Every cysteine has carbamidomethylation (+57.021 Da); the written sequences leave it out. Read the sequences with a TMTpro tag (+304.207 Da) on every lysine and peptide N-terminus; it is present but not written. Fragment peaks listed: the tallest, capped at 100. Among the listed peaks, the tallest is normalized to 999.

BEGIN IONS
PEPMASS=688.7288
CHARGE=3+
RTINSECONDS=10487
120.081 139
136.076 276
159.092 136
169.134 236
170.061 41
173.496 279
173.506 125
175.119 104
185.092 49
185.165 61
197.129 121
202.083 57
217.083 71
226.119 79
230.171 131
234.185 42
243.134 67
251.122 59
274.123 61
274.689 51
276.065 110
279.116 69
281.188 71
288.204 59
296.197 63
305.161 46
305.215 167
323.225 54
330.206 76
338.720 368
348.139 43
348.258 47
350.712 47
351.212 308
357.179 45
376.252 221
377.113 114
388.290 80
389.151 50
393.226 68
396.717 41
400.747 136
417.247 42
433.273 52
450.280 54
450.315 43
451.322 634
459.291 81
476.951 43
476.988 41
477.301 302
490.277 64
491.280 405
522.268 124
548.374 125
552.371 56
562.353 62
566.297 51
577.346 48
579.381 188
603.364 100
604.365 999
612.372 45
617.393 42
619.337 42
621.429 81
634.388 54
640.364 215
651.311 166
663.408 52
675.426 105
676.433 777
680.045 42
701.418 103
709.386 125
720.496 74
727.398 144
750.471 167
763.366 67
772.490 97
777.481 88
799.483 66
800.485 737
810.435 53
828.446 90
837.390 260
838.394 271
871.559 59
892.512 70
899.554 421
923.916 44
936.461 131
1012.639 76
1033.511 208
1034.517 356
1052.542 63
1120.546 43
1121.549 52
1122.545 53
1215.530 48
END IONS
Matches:
  ADIPVVICDTPQK - 99%
PTMs: only the fixed ones | Chemical formula: C79[13C]14H156N18[15N]4O27S | Error: +3.1 ppm | Explained intensity: 48% | Bonds covered: 12 of 12 | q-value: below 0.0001 | Source protein: Long-chain-fatty-acid--CoA ligase 5 (Acsl5, Q8JZR0) | Species: Mus musculus | Precursor neutral mass: 2063.165 Da
Labelled peaks: 169.134 = int PV-CO; 197.129 = int PV; 217.083 = int DT; 226.119 = int PQ; 274.123 = int IC; 276.065 = int CD; 296.197 = int PVV; 305.215 = whole tag; 330.206 = y3-NH3²⁺; 338.720 = y3²⁺; 348.258 = a1; 376.252 = b1; 377.113 = int CDT; 389.151 = int ICD; 451.322 = y1; 491.280 = b2; 562.353 = y2-NH3; 579.381 = y2; 604.365 = b3; 676.433 = y3; 701.418 = b4; 772.490 = a5; 777.481 = y4; 800.485 = b5; 871.559 = a6; 892.512 = y5; 899.554 = b6; 1012.639 = b7; 1052.542 = y6

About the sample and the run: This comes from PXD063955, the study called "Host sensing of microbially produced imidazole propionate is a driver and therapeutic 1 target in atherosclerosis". The sample under study is from Mus musculus. Enzyme used for proteolysis: trypsin. The spectra come from Orbitrap Fusion, and fragmentation was by HCD.